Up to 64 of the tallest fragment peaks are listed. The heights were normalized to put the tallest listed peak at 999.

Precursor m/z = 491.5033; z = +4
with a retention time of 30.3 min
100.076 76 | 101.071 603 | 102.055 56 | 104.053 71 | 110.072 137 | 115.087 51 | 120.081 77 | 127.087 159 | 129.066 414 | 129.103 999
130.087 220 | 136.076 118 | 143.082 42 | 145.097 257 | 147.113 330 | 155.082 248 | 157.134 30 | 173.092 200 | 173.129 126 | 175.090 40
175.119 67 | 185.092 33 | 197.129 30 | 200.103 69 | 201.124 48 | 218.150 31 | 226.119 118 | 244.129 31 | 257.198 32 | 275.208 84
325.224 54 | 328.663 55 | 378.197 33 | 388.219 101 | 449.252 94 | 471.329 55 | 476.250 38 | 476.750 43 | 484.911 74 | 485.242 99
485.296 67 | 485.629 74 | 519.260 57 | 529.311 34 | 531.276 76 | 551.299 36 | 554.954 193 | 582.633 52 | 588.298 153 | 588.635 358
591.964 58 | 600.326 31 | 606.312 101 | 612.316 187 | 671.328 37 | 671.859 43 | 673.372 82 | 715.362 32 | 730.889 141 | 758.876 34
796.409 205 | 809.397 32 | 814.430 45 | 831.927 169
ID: GAATAMDC(+57.02)KDRPAFPVKK - high, 99%
PTMs: carbamidomethylation on C8
Calculated monoisotopic mass: 1961.9815 Da
Precursor error: +1.3 ppm
Share of listed intensity explained: 70%
Backbone bonds with an ion: 10 of 17
Protein match: Chromatin assembly factor 1 subunit A (CHAF1A, Q13111)
Residues: 14-31
Measured neutral mass: 1961.984 Da
Residues the ladder does not order: G1-A2, C8-K9, D10-F14, P15-V16
Assigned peaks:
mz,ion
101.071,a2
104.053,imm M
115.087,internal-AA-CO
120.081,imm F
129.066,b2
129.103,y1-H2O
130.087,y1-NH3
143.082,internal-AA
145.097,internal-AT-CO
147.113,y1
155.082,internal-AT-H2O
173.092,internal-AT
197.129,internal-PV
200.103,b3
244.129,internal-KD
257.198,y2-H2O
275.208,y2
325.224,internal-PVK
449.252,y11^3
471.329,y4
529.311,y9^2
531.276,y13^3
554.954,y14^3
588.635,y15^3
612.316,y16^3
673.372,y11^2
730.889,y12^2
796.409,y13^2
831.927,y14^2

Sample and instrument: The analysed material came from Homo sapiens. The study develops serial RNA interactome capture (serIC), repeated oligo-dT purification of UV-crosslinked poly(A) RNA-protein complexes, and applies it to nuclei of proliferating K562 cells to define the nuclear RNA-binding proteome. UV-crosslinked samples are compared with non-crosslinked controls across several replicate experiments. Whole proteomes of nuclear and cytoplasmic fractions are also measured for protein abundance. Sample conditions: strain: K562; material: cytoplasmic fraction; extract: total protein; method: nanoLC-MS/MS Q Exactive Plus, data-dependent; fraction: unfractionated. The protein sample was treated with trypsin for digestion. Fragmentation mode: HCD.